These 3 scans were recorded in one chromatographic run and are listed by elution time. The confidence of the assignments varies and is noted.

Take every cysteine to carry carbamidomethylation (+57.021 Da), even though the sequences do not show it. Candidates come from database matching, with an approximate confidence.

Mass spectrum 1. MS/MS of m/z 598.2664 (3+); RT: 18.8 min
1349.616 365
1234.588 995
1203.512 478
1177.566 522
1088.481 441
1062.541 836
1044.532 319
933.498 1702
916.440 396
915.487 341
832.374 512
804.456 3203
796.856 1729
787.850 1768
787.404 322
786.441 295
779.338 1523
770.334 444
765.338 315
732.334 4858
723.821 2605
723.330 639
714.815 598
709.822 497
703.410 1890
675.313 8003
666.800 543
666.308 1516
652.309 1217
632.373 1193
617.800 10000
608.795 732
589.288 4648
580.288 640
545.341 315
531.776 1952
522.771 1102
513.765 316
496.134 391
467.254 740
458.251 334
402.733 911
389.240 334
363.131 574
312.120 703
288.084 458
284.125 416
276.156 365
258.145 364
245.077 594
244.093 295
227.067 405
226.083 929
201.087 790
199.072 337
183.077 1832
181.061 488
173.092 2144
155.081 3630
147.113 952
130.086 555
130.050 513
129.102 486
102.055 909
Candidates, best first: unassigned

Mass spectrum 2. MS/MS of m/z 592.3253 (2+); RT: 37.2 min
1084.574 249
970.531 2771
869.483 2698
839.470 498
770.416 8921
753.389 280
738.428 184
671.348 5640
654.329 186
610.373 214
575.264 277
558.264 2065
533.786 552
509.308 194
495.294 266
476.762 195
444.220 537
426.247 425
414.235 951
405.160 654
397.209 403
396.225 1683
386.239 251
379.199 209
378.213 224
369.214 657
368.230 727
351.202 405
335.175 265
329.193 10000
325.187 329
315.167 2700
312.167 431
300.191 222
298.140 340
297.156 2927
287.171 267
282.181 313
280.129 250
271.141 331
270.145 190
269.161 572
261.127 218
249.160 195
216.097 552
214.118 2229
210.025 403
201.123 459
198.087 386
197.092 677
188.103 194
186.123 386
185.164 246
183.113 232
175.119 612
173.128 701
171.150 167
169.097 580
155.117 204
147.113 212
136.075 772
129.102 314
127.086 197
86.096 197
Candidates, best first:
1. VNTTIPPASQR, 0.60
What each peak is: 175.119 [y1], 869.483 [y8], 970.531 [y9], 1084.574 [y10], 214.118 [b2], 315.167 [b3], 444.220 [y4-NH3], 271.141 [y5-NH3^2], 476.762 [y9-H2O^2], 533.786 [y10-H2O^2], 197.092 [b2-NH3], 297.156 [b3-H2O], 298.140 [b3-NH3], 186.123 [a2], 287.171 [a3], 86.096 [imm(L/I)]

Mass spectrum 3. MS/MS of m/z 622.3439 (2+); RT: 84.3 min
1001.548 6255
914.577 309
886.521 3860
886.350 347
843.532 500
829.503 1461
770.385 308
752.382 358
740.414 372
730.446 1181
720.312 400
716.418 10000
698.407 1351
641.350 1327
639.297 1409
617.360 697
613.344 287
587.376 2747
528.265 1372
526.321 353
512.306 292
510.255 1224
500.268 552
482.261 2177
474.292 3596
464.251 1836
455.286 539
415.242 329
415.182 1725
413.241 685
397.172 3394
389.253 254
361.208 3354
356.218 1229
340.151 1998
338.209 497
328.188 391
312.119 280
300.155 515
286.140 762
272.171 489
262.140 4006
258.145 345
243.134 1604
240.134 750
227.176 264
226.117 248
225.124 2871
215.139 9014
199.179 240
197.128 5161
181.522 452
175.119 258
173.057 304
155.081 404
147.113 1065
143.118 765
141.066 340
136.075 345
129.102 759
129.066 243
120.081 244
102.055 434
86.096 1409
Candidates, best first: no reliable match

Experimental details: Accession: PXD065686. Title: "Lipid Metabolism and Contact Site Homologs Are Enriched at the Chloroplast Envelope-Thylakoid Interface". The biological source of the sample is Lathyrus oleraceus. The study asks how lipids move from the chloroplast envelope to the thylakoid membrane, testing for direct membrane contacts. Pea chloroplast membranes were split into inner envelope and thylakoid fractions and then separated on continuous sucrose gradients. Serial gradient fractions were profiled by proteomics to find proteins enriched in an intermediate-density membrane population. Pea chloroplasts were lysed, and membranes were separated on discontinuous then continuous sucrose gradients. Fractions were TCA-precipitated, gel-loaded and digested in-gel with trypsin. Peptides were run by nano-LC-MS/MS on a CSH C18 column with an Orbitrap Eclipse and searched with Mascot. Conditions of this sample: material: chloroplast membrane fraction; extract: sucrose gradient membrane fraction, in-gel tryptic digest. For digestion, trypsin was used. The mass spectrometer used for acquisition was Orbitrap Eclipse.